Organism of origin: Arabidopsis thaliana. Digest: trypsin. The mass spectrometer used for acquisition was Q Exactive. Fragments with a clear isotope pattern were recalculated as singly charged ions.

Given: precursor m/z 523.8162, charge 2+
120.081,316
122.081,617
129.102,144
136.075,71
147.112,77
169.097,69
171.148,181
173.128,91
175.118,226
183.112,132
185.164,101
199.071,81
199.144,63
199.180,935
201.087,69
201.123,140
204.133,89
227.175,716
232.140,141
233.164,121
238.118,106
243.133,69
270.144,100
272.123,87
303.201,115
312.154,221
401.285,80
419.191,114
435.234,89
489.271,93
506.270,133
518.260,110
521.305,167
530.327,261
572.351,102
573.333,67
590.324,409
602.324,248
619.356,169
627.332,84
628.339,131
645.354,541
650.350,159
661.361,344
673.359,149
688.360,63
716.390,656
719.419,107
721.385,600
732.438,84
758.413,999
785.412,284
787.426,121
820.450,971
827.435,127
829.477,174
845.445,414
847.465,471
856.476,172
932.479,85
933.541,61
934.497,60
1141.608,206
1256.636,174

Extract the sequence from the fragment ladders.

The neutral mass of the precursor (m/z 523.8162, 2+) is 1045.618 Da.

y series, C-terminal end first, starting from the mass of water plus a proton (19.018):
y1 147.112: +128.094 = K
y2 204.133: +57.021 = G
y3 303.201: +99.068 = V
y5 521.305: +218.104 = maybe A + F; order not shown
y6 650.350: +129.045 = E
y7 721.385: +71.035 = A
y8 820.450: +99.065 = V
y9 933.541: +113.091 = L/I
Intact peptide (MH+) less the final y ion: 113.08 = L/I

Result: LLVAE[218.104 Da]VGK, incomplete where a mass is shown. Any L could be I.

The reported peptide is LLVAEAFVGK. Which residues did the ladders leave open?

218.104 Da is AF, whose residues add up to 218.106.
Peptide mass: 1045.617 Da (calculated).

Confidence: 0.99
Assignments: [(820.450, "y8+"), (199.180, "a2+"), (227.175, "b2+"), (721.385, "y7+"), (120.081, "imm F"), (521.305, "y5+"), (650.350, "y6+"), (129.102, "y1-H2O+"), (303.201, "y3+"), (419.191, "AEAF internal"), (204.133, "y2+"), (272.123, "AEA internal"), (147.112, "y1+"), (933.541, "y9+")]